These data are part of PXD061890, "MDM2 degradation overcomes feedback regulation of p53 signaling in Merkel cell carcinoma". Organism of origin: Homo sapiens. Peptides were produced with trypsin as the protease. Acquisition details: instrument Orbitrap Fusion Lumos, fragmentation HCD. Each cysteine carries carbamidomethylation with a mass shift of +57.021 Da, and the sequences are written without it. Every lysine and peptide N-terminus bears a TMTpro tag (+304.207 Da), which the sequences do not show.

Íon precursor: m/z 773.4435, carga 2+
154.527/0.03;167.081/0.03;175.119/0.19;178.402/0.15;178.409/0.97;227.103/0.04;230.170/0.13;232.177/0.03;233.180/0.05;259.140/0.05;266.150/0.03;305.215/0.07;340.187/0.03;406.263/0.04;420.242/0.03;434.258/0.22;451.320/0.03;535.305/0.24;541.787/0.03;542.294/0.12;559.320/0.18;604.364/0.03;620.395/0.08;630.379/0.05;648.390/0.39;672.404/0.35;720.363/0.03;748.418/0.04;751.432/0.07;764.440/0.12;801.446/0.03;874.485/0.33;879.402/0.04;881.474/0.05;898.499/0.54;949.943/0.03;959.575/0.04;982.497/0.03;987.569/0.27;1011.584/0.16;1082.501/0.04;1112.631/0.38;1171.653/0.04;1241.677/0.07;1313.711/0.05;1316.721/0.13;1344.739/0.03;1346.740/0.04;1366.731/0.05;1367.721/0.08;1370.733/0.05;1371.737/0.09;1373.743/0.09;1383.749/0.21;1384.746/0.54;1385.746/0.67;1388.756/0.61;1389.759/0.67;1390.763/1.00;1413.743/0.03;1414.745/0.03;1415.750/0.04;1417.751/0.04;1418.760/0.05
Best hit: ETLPELPSVTR 0.99
Modified residues: only the fixed ones
Chemical formula: C62[13C]7H117N15[15N]2O22
Explained intensity: 38%
Bond coverage: 8 of 10
Order taken from the database: P7-S8, V9-T10
Ion assignments:
ion	m/z
y1	175.119
y2-NH3	259.140
intact tag	305.215
LPE internal	340.187
a1	406.263
b1	434.258
b2	535.305
y5-NH3	542.294
y5	559.320
a3	620.395
b3-H2O	630.379
b3	648.390
y6	672.404
precursor-H2O(2+)	764.440
y7	801.446
b5	874.485
y8-NH3	881.474
y8	898.499
a6	959.575
b6	987.569
y9	1011.584
y10	1112.631
b8	1171.653